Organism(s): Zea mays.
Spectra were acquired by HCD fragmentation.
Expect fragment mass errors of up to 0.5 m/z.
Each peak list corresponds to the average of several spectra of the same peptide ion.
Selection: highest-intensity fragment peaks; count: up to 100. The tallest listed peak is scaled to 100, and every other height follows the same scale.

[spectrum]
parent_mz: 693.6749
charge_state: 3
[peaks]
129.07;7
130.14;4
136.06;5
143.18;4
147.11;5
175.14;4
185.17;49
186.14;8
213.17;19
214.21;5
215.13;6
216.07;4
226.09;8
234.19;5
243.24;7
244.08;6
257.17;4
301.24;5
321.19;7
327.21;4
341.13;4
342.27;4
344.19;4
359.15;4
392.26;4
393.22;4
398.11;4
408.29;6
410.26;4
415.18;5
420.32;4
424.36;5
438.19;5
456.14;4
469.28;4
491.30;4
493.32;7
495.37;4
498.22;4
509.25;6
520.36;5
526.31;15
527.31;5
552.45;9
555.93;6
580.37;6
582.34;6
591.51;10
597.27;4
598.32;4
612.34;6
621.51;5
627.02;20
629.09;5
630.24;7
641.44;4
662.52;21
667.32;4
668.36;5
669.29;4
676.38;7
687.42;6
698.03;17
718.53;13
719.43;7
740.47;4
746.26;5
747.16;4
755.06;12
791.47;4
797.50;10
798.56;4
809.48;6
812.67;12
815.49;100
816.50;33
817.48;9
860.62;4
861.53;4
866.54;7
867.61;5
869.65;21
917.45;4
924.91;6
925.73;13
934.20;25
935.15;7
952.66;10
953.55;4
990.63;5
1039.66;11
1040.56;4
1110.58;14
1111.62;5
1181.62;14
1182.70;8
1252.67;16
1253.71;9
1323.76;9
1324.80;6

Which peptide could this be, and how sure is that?
VLENDNAAAAASHPPQTASSK, 0.99

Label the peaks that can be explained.
147.11 y1+
185.17 a2+
213.17 b2+
234.19 y2+
321.19 y3+
392.26 y4+
493.32 y5+
520.36 y10++
591.51 y12++
621.51 y6+
627.02 y13++
662.52 y14++
667.32 b6-H2O+
668.36 b6-NH3+
698.03 y15++
718.53 y7+
719.43 y7+ 13C
755.06 y16++
797.50 y8-H2O+
798.56 y8-H2O+ 13C
809.48 b8-H2O+
812.67 y17++
815.49 y8+
816.50 y8+ 13C
869.65 y18++
934.20 y19++
952.66 y9+
953.55 y9+ 13C
990.63 y20++
1039.66 y10+
1110.58 y11+
1111.62 y11+ 13C
1181.62 y12+
1182.70 y12+ 13C
1252.67 y13+
1253.71 y13+ 13C
1323.76 y14+
1324.80 y14+ 13C